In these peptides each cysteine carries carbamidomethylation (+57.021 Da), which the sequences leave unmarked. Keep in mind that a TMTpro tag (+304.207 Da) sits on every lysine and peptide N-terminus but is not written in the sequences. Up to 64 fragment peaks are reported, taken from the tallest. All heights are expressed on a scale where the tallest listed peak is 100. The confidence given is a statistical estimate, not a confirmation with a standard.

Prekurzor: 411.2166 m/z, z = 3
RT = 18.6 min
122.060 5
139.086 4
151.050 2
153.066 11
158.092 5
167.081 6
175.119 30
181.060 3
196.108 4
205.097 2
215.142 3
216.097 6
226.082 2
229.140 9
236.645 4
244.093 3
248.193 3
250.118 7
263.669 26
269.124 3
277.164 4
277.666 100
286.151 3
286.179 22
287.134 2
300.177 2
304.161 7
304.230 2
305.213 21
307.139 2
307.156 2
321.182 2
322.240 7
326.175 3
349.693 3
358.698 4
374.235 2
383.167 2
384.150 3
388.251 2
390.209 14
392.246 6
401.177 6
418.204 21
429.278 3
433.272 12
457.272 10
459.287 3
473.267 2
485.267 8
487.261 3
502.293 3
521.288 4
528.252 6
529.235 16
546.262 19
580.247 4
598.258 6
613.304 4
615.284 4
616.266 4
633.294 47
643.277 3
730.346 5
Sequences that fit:
1) QS(-h2o)PSQNER	90%
Formula: C44[13C]7H83N15[15N]2O18; Explained intensity: 40%; Backbone bonds with an ion: 7 of 7; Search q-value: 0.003; Protein match: Adenomatous polyposis coli protein (APC, P25054); Residues: 1041-1048; Species: Homo sapiens; Observed mass: 1230.628 Da
Marked peaks: y1-NH3 = 158.09; y1 = 175.12; y2-H2O = 286.15; y2-NH3 = 287.13; y2 = 304.16; cleaved tag = 305.21; y3-NH3 = 401.18; y3 = 418.20; b1 = 433.27; b2-NH3 = 485.27; b2 = 502.29; y4-H2O = 528.25; y4-NH3 = 529.24; y4 = 546.26; y5-H2O = 615.28; y5-NH3 = 616.27; y5 = 633.29; y6 = 730.35

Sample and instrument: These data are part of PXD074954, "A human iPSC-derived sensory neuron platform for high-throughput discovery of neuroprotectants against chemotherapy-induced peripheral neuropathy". The biological source of the sample is Homo sapiens. Recorded for this sample: run type: fraction series; extract: Fe-NTA phosphopeptide enrichment; fraction: 17. Proteolytic enzyme: trypsin. Data were collected with HCD fragmentation on Orbitrap Ascend.